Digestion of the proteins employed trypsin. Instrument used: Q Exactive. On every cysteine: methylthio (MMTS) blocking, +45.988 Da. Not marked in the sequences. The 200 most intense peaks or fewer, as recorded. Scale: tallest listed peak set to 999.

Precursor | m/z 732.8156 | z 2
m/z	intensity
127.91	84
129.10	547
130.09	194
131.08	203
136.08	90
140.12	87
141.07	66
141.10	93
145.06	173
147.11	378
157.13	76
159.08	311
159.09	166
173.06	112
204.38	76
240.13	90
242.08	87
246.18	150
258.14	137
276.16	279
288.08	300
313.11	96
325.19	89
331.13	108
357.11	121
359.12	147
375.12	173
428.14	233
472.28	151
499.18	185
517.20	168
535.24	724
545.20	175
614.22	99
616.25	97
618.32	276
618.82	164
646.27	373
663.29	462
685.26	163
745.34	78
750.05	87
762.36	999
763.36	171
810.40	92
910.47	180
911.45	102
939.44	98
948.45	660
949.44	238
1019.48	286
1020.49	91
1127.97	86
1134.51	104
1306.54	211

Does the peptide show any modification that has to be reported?
Yes, the following: deamidation on N3.

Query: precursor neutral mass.
1463.617 Da, which is the difference m/z − 1.00728 multiplied by 2.

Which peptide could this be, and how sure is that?
ASN[Deamidated]GDAWVQGSDEK
Conf.: 98%

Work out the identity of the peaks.
y7 762.36; y5 535.24; y8 948.45; y1-H2O 129.10; y6 663.29; y1 147.11; y6-NH3 646.27; b2 159.08; int N[Deamidated]GD 288.08; y9 1019.48; y2 276.16; y8 M+1 949.44; b5-H2O 428.14; y12 1306.54; a2 131.08; y1-NH3 130.09; b6-H2O 499.18; int GS 145.06; int SN[Deamidated]GD 375.12; y7 M+1 763.36; b6 517.20; imm(W) 159.09; b7-H2O 685.26; int N[Deamidated]GDA 359.12; y2-H2O 258.14; int N[Deamidated]G 173.06; b4 331.13; y10 1134.51; b4-H2O 313.11; y7-NH3 745.34; b2-H2O 141.07

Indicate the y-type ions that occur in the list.
y1, y2, y5, y6, y7, y8, y9, y10 and y12.

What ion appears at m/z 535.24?
Assignment for m/z 535.24: y5, i.e. the last 5 residues (GSDEK), charge 1+.

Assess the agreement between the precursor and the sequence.
Theoretical m/z = 732.8155, thus error = +0.1 ppm.

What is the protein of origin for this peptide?
Heat shock 70 kDa protein cognate 5 isoform X1 (LOC103513529, A0A1S4EGT6), residues 151 to 164.